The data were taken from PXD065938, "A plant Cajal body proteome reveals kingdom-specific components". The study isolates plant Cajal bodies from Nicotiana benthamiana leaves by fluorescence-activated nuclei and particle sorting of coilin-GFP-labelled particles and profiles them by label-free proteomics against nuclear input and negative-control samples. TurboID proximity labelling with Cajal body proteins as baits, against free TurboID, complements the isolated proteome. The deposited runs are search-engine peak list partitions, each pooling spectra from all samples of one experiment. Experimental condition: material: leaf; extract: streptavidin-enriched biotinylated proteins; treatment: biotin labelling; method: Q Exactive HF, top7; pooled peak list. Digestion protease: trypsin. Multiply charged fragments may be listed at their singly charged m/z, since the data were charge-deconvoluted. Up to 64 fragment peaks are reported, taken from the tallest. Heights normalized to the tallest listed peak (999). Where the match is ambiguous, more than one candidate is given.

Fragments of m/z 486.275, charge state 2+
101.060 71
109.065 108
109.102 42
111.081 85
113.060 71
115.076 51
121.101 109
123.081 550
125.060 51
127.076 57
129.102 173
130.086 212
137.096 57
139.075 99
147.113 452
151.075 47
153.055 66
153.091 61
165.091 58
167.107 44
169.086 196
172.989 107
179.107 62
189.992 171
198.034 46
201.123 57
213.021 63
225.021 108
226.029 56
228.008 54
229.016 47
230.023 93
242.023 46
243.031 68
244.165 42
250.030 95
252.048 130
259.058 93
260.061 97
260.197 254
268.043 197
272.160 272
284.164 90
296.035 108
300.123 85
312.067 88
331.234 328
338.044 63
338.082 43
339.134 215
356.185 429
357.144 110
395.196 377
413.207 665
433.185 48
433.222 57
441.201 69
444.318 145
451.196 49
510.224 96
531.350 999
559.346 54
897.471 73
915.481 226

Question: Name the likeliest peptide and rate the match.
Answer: {"EPSVDLAIK": "98%"}

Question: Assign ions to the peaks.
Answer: 129.10 y1-H2O | 130.09 y1-NH3 | 147.11 y1 | 260.20 y2 | 331.23 y3 | 395.20 b4-H2O | 413.21 b4 | 444.32 y4 | 510.22 b5-H2O | 559.35 y5

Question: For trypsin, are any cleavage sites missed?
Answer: The peptide contains none.

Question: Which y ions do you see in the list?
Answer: y1, y2, y3, y4 and y5.

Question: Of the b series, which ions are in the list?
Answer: b4.

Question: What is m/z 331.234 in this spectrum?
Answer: The peak at m/z 331.234 belongs to y3, i.e. the last 3 residues (AIK), charge 1+.